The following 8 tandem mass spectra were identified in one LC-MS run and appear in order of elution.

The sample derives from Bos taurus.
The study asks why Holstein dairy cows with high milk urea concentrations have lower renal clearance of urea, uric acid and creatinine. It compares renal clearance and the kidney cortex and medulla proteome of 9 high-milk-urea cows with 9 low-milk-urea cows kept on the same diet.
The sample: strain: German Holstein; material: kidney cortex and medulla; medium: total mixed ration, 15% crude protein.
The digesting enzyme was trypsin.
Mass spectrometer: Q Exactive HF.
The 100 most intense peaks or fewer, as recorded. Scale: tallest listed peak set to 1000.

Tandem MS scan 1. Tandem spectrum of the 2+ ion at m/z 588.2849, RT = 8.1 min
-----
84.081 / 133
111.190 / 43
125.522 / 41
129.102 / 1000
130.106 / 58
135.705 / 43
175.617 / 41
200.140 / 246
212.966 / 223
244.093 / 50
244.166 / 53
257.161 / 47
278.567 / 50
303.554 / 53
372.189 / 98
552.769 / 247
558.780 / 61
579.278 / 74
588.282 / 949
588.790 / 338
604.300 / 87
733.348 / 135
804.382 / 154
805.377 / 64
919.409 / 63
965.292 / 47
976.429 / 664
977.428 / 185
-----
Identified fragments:
* 604.300 = y5
* 733.348 = y6 +E
* 804.382 = y7 +A
* 919.409 = y8 +D
* 976.429 = y9 +G
* 552.769 = y10++ +K
* 200.140 = b2 +AK
* 257.161 = b3 +G
* 372.189 = b4 +D
* 579.278 = parent-H2O++
* 244.093 = int GDA
* 84.081 = immonium K-NH3
* 977.428 = y9 M+1
Candidate: AKGDAEETAQR (secure, 99%)
Mods: none
Matched intensity: 42%
Neutral mass: 1174.555 Da

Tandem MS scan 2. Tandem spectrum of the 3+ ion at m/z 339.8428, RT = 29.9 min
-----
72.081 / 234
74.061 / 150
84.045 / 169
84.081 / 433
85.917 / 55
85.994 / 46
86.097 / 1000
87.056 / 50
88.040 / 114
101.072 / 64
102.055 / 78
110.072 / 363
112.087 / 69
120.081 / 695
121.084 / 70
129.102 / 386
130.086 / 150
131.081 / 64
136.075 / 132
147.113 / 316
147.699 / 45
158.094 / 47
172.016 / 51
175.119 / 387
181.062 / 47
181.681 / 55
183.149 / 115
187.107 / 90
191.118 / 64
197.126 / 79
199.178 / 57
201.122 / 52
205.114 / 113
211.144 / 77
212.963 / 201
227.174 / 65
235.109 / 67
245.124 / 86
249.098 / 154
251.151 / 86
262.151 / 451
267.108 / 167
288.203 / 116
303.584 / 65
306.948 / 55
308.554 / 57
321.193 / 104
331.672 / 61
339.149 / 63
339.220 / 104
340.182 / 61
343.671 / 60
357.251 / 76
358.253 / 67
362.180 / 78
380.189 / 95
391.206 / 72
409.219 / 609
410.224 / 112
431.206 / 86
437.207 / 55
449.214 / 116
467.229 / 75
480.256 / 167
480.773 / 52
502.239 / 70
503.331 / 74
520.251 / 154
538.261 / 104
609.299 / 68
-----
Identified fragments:
* 175.119 = y1 +R
* 262.151 = y2 +S
* 409.219 = y3 +F
* 205.114 = y3++
* 480.256 = y4 +A
* 267.108 = b2 +EH
* 380.189 = b3 +L
* 467.229 = b4 +S
* 538.261 = b5 +A
* 609.299 = b6 +A
* 158.094 = y1-NH3
* 245.124 = y2-NH3
* 391.206 = y3-H2O
* 249.098 = b2-H2O
* 362.180 = b3-H2O
* 449.214 = b4-H2O
* 520.251 = b5-H2O
* 102.055 = a1
* 201.122 = int LS
* 235.109 = int FS
* 251.151 = int HL
* 84.045 = immonium E-H2O
* 86.097 = immonium L/I
* 110.072 = immonium H
* 112.087 = immonium R-NH3
* 120.081 = immonium F
* 121.084 = immonium F M+1
* 410.224 = y3 M+1
Candidate: EHLSAAFSR (secure, 99%)
Mods: none
Matched intensity: 57%
Neutral mass: 1016.507 Da

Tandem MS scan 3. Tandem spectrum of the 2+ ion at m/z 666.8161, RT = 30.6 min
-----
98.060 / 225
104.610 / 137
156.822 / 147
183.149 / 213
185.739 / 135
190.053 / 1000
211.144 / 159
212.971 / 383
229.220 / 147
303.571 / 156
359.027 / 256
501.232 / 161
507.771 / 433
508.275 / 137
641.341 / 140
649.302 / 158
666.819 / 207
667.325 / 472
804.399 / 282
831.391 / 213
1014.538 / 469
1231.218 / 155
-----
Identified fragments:
* 641.341 = y5
* 804.399 = y6 +Y
* 1014.538 = y8 +PL
* 507.771 = y8++
* 190.053 = b1 +(ac)-M(ox)
* 666.819 = parent++
* 183.149 = int PL-CO
* 211.144 = int PL
* 508.275 = y8++ M+1
Candidate: (ac)-M(ox)EPLYQQTHK (probable, 90%)
Mods: acetylation on the N-terminus and oxidation on M1
Matched intensity: 53%
Neutral mass: 1331.618 Da

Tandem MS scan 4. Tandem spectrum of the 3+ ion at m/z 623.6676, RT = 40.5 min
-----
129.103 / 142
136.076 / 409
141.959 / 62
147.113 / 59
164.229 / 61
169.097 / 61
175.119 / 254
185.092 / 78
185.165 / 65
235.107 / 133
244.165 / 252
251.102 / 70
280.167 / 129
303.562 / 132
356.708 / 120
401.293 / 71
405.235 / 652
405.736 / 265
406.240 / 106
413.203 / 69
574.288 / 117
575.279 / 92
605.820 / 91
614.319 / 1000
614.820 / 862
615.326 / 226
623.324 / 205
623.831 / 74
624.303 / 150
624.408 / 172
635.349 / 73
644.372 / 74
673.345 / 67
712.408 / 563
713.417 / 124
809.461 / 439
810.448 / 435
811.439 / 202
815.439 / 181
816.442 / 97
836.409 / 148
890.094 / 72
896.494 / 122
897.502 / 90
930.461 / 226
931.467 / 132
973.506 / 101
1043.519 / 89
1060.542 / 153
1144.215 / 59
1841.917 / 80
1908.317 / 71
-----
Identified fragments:
* 175.119 = y1 +R
* 712.408 = y7
* 356.708 = y7++
* 809.461 = y8 +P
* 405.235 = y8++
* 896.494 = y9 +S
* 614.319 = b6
* 810.448 = b8 +PV
* 973.506 = b9 +Y
* 1060.542 = b10 +S
* 1043.519 = b10-NH3
* 169.097 = int PA
* 185.092 = int SP
* 251.102 = int YS
* 136.076 = immonium Y
* 405.736 = y8++ M+1
* 406.240 = y8++ M+2
* 615.326 = b6 M+1
* 713.417 = y7 M+1
* 897.502 = y9 M+1
Candidate: KLEEGGPVYSPPAQAAVR (probable, 90%)
Mods: none
Matched intensity: 55%
Neutral mass: 1867.981 Da

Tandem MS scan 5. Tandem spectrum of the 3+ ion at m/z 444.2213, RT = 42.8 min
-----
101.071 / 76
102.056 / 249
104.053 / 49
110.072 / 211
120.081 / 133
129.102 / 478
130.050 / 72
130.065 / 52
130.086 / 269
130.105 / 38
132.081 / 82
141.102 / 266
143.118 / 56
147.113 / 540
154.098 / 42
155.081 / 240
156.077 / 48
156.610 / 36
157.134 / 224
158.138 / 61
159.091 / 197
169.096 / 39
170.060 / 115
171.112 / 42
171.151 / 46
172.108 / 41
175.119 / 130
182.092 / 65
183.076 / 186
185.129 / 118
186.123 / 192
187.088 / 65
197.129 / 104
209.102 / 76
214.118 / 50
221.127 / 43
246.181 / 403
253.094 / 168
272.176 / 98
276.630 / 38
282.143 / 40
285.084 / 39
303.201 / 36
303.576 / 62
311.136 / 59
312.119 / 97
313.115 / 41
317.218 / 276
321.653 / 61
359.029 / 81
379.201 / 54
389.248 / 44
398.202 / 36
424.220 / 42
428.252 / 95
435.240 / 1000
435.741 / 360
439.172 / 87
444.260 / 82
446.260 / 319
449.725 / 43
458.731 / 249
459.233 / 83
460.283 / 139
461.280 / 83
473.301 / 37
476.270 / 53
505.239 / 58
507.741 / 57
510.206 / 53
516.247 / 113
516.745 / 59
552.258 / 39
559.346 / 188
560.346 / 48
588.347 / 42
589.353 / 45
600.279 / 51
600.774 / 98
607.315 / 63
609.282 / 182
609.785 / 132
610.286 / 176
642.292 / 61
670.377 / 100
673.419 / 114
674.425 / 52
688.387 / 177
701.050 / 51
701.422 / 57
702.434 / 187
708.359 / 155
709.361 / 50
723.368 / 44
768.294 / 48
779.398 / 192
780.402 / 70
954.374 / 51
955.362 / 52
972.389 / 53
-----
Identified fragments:
* 147.113 = y1 +K
* 246.181 = y2 +V
* 476.270 = y4 +TE
* 607.315 = y5 +M
* 708.359 = y6 +T
* 779.398 = y7 +A
* 458.731 = y8++ +H
* 516.247 = y9++ +D
* 609.282 = y10++ +W
* 552.258 = b4
* 276.630 = b4++
* 129.102 = y1-H2O
* 130.086 = y1-NH3
* 449.725 = y8-H2O++
* 507.741 = y9-NH3++
* 600.279 = y10-H2O++
* 600.774 = y10-NH3++
* 272.176 = a2
* 439.172 = int WDH
* 510.206 = int WDHA
* 102.056 = immonium E
* 104.053 = immonium M
* 110.072 = immonium H
* 159.091 = immonium W
* 459.233 = y8++ M+1
* 516.745 = y9++ M+1
* 609.785 = y10++ M+1
* 610.286 = y10++ M+2
* 709.361 = y6 M+1
* 780.402 = y7 M+1
Candidate: LWDHATMTEVK (secure, 99%)
Mods: none
Matched intensity: 38%
Neutral mass: 1329.642 Da

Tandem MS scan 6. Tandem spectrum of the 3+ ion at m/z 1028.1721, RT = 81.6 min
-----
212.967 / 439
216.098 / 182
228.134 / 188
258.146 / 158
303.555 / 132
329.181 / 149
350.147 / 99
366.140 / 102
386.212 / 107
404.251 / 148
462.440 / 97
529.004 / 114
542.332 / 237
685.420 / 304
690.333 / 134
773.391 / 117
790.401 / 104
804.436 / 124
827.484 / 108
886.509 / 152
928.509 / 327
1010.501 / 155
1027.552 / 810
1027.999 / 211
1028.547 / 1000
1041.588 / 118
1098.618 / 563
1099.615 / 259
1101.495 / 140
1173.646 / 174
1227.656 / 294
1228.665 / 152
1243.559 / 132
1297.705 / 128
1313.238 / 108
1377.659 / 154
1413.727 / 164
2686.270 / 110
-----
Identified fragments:
* 404.251 = y4
* 685.420 = y7 +PLA
* 928.509 = y9 +DQ
* 1041.588 = y10 +I
* 1098.618 = y11 +G
* 1227.656 = y12 +E
* 1413.727 = y13 +W
* 1377.659 = y26++
* 216.098 = b2 +NT
* 329.181 = b3 +I
* 790.401 = b7
* 773.391 = b7-NH3
* 258.146 = int SGI
* 350.147 = int YW
* 1099.615 = y11 M+1
* 1228.665 = y12 M+1
Candidate: NTIFTNVAETSDGGVYWEGIDQPLASGIK (probable, 90%)
Mods: none
Matched intensity: 40%
Neutral mass: 3081.494 Da

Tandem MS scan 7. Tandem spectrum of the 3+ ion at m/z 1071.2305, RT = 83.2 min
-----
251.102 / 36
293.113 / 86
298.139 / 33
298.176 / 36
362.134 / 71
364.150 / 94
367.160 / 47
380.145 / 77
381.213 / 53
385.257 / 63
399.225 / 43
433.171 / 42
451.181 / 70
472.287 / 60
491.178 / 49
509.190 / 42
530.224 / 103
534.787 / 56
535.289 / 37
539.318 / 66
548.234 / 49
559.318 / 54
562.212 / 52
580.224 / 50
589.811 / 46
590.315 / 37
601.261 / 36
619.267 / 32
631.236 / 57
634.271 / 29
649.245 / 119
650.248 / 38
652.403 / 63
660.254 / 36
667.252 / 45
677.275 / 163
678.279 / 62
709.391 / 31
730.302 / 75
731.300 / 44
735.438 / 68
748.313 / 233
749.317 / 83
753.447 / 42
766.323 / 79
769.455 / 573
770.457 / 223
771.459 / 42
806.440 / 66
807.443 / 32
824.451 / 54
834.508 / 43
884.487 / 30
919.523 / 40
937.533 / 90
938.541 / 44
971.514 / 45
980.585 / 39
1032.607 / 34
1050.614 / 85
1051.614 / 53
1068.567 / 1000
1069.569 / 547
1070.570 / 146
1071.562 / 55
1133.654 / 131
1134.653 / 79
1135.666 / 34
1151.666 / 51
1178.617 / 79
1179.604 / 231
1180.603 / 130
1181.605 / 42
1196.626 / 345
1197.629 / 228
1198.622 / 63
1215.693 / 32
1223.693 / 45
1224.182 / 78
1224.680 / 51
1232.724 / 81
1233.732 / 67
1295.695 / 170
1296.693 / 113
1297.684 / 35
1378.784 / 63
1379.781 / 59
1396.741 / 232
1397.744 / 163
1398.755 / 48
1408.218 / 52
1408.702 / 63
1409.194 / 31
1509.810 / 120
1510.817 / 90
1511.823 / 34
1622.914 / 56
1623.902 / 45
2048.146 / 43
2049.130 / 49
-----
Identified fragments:
* 385.257 = y3 +PLR
* 472.287 = y4 +S
* 559.318 = y5 +S
* 769.455 = y7 +PL
* 884.487 = y8 +D
* 971.514 = y9 +S
* 1068.567 = y10 +P
* 534.787 = y10++
* 1196.626 = y11 +Q
* 1295.695 = y12 +V
* 1396.741 = y13 +T
* 1509.810 = y14 +L
* 1622.914 = y15 +L
* 2048.146 = y20
* 1223.693 = y24++
* 380.145 = b3 +ESY
* 509.190 = b4 +E
* 580.224 = b5 +A
* 667.252 = b6 +S
* 766.323 = b7 +V
* 1178.617 = y11-H2O
* 1179.604 = y11-NH3
* 589.811 = y11-H2O++
* 362.134 = b3-H2O
* 491.178 = b4-H2O
* 562.212 = b5-H2O
* 649.245 = b6-H2O
* 748.313 = b7-H2O
* 251.102 = int SY
* 293.113 = int YE
* 298.176 = int PIS
* 364.150 = int YEA
* 399.225 = int PIST
* 451.181 = int SYEA
* 539.318 = int PAGSLL
* 535.289 = y10++ M+1
* 590.315 = y11-H2O++ M+1
* 650.248 = b6-H2O M+1
* 749.317 = b7-H2O M+1
* 770.457 = y7 M+1
* 771.459 = y7 M+2
* 1069.569 = y10 M+1
* 1070.570 = y10 M+2
* 1180.603 = y11-NH3 M+1
* 1181.605 = y11-NH3 M+2
* 1197.629 = y11 M+1
* 1198.622 = y11 M+2
* 1296.693 = y12 M+1
* 1397.744 = y13 M+1
* 1398.755 = y13 M+2
* 1510.817 = y14 M+1
* 1511.823 = y14 M+2
Candidate: ESYEASVPISTPAGSLLLTVQPSDPLSSPLR (secure, 99%)
Mods: none
Matched intensity: 71%
Neutral mass: 3210.670 Da

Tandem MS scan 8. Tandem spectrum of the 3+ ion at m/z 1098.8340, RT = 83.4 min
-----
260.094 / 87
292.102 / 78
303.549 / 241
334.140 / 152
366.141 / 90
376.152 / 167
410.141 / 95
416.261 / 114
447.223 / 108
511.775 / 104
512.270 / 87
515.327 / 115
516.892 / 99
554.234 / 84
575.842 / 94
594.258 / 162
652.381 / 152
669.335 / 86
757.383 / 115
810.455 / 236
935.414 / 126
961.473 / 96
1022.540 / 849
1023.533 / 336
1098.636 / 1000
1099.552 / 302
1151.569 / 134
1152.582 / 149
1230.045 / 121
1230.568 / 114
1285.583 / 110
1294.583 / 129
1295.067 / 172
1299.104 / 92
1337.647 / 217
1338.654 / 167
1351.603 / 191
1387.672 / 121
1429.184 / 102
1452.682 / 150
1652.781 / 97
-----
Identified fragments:
* 416.261 = y3 +QLR
* 515.327 = y4 +V
* 652.381 = y5 +H
* 810.455 = y7 +SA
* 1022.540 = y9 +PD
* 511.775 = y9++
* 1151.569 = y10 +E
* 1337.647 = y11 +W
* 669.335 = y11++
* 1452.682 = y12 +D
* 1652.781 = y14 +SL
* 1230.045 = y22++
* 1294.583 = y23++ +E
* 376.152 = b3 +LM(ox)D
* 594.258 = b5 +FA
* 1285.583 = y23-H2O++
* 334.140 = int DFA
* 447.223 = int DFAI
* 1152.582 = y10 M+1
* 1338.654 = y11 M+1
Candidate: LM(ox)DFAIEAGDEEGTFSLDWEPDSAHVQLR (probable, 90%)
Mods: oxidation on M2
Matched intensity: 49%
Neutral mass: 3293.480 Da